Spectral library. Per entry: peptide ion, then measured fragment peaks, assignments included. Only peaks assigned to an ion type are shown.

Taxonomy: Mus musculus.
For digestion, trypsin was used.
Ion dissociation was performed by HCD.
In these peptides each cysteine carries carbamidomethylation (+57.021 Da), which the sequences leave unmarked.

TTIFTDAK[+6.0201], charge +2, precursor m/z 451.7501
120.081 492 F immonium
135.122 384 y1-H2O
136.106 137 y1-NH3
153.133 408 y1
175.108 697 a2
185.092 366 b2-H2O
203.103 369 b2
206.160 77 y2-H2O
221.129 48 internal FT-CO
224.170 999 y2
233.164 151 internal IF-CO
249.124 46 internal FT
261.160 194 internal IF
288.119 58 internal TDA
298.176 59 b3-H2O
339.197 327 y3
346.139 94 internal FTD-H2O
364.150 289 internal FTD
435.187 75 internal FTDA
440.245 473 y4
569.302 63 y5-H2O
587.313 692 y5
700.398 380 y6
Confidence: very high

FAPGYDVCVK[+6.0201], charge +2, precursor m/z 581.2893
120.081 999 F immonium
127.087 177 internal PG-CO
133.044 99 C(cam) immonium
135.123 215 y1-H2O
136.076 449 Y immonium
136.107 182 y1-NH3
153.134 242 y1
155.082 446 internal PG
191.118 357 a2
219.113 124 b2
232.111 76 internal VC-CO
251.103 96 internal YD-CO
252.202 113 y2
260.107 96 internal VC
279.100 29 internal YD
318.146 101 internal PGY
336.118 114 internal GYD
359.173 39 internal VCV
412.234 269 y3
433.173 271 internal PGYD
435.188 32 internal GYDV
472.238 407 y8(2+)
511.299 248 y4
532.241 102 internal PGYDV
626.327 154 y5
692.275 35 internal PGYDVC
789.389 229 y6
846.413 645 y7
943.455 84 y8
Confidence: very high

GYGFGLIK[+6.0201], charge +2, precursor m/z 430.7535
86.097 300 L/I immonium
120.081 109 F immonium
135.123 94 y1-H2O
136.076 934 Y immonium
136.106 69 y1-NH3
143.118 30 internal GL-CO
153.133 150 y1
171.113 16 internal GL
193.098 999 a2
205.098 64 internal GF
221.093 90 b2
248.207 22 y2-H2O
262.119 235 internal GFG
266.218 125 y2
278.115 23 b3
318.183 23 internal FGL
375.203 119 internal GFGL
379.302 15 y3
436.324 59 y4
583.392 16 y5
640.413 124 y6
Confidence: very high

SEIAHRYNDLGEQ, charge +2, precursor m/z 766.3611
101.071 101 Q immonium
102.056 142 E immonium
110.072 250 H immonium
129.066 39 y1-H2O
130.050 608 y1-NH3
136.076 146 Y immonium
147.077 999 y1
171.113 36 internal LG
187.072 113 internal GE
189.087 371 a2
209.104 61 internal AH
217.082 884 b2
258.109 249 y2-H2O
259.093 33 y2-NH3
276.119 34 y2
294.167 32 internal HR
300.155 30 internal LGE
315.130 73 y3-H2O
330.166 241 b3
486.237 40 b8(2+)
510.268 59 a5
538.261 36 b5
543.752 566 b9(2+)
549.239 38 internal RYND
628.805 131 b11(2+)
677.334 35 b6-NH3
693.324 32 b12(2+)
694.362 103 b6
971.467 31 b8
994.454 103 y8
1069.468 58 b9-NH3
1086.497 369 b9
1131.517 128 y9
1199.576 30 b10
1202.549 104 y10
1228.603 32 a11
1256.601 70 b11
1357.642 89 a12
1385.637 88 b12
Confidence: very high